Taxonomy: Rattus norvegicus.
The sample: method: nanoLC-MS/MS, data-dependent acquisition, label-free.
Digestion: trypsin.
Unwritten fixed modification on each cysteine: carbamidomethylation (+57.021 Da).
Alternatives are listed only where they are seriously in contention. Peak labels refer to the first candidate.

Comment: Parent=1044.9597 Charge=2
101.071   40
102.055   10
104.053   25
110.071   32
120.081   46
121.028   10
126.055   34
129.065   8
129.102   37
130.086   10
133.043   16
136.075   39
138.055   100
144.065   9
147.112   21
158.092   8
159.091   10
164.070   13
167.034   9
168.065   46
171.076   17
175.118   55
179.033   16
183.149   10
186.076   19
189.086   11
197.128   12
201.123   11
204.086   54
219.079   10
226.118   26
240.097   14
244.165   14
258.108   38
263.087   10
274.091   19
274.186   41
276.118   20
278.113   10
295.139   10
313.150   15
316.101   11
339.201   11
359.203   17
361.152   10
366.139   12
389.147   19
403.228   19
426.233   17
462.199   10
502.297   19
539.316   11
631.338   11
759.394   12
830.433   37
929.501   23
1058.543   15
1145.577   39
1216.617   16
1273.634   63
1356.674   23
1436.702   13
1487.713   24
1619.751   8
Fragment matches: 175.118 (y1 +R), 274.186 (y2 +V), 403.228 (y3 +E), 502.297 (y4 +V), 631.338 (y5 +E), 759.394 (y6 +Q), 830.433 (y7 +A), 929.501 (y8 +V), 1058.543 (y9 +E), 1145.577 (y10 +S), 1216.617 (y11 +A), 1273.634 (y12 +G), 189.086 (b2 +TS), 276.118 (b3 +S), 158.092 (y1-NH3), 1356.674 (y13-CH4SO), 1487.713 (y14-CH4SO), 171.076 (b2-H2O), 258.108 (b3-H2O), 389.147 (b4-H2O), 101.071 (imm(Q)), 102.055 (imm(E)), 104.053 (imm(M))
Putative peptide: TSSMMMM[+15.9949]GASEVAQEVEVR [0.55]; or TSSMMM[+15.9949]MGASEVAQEVEVR [0.35]; or TSSMM[+15.9949]MMGASEVAQEVEVR [0.05]